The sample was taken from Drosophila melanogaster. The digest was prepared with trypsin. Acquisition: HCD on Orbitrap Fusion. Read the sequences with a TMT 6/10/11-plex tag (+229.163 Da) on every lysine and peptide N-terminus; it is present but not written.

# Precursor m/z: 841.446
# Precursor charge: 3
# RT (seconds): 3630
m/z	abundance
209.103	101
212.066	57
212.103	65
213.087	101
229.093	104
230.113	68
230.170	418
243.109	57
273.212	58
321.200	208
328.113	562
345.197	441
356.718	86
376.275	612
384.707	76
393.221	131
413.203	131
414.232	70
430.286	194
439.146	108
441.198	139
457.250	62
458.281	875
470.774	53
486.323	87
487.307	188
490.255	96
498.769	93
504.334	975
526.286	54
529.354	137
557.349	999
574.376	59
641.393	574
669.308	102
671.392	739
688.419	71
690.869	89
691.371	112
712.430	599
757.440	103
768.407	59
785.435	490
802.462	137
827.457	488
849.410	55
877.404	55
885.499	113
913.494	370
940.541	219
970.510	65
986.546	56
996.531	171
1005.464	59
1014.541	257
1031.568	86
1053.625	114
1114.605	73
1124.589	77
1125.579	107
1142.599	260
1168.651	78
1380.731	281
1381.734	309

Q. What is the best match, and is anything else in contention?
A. DLVNNQTQPDDLLDAHQK
Reliability: 0.99
Other candidates: none found

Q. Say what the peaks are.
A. [(209.103, "internal AH"), (212.103, "internal QT-H2O"), (213.087, "internal PD"), (229.093, "internal NN"), (230.113, "internal QT"), (230.170, "intact tag"), (243.109, "internal NQ"), (321.200, "y3++"), (328.113, "internal PDD"), (345.197, "b1+"), (356.718, "y4++"), (376.275, "y1+"), (414.232, "y5++"), (430.286, "a2+"), (441.198, "internal PDDL"), (458.281, "b2+"), (470.774, "y6++"), (486.323, "y2-H2O+"), (487.307, "y2-NH3+"), (504.334, "y2+"), (529.354, "a3+"), (557.349, "b3+"), (641.393, "y3+"), (669.308, "internal PDDLLD"), (671.392, "b4+"), (690.869, "y10++"), (691.371, "y10++ iso1"), (712.430, "y4+"), (757.440, "a5+"), (768.407, "b5-NH3+"), (785.435, "b5+"), (827.457, "y5+"), (885.499, "a6+"), (913.494, "b6+"), (940.541, "y6+"), (986.546, "a7+"), (996.531, "b7-H2O+"), (1014.541, "b7+"), (1053.625, "y7+"), (1114.605, "a8+"), (1124.589, "b8-H2O+"), (1125.579, "b8-NH3+"), (1142.599, "b8+"), (1168.651, "y8+"), (1380.731, "y10+"), (1381.734, "y10+ iso1")]

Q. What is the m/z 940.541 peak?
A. Peak m/z 940.541 -> y6+: the last 6 residues (LDAHQK), charge 1+.

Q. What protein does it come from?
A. CAP, isoform AC (CAP, A0A6M3QH40), residues 1009 to 1026.

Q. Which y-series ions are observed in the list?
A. y1, y2, y3, y4, y5, y6, y7, y8 and y10.

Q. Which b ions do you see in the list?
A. b1, b2, b3, b4, b5, b6, b7 and b8.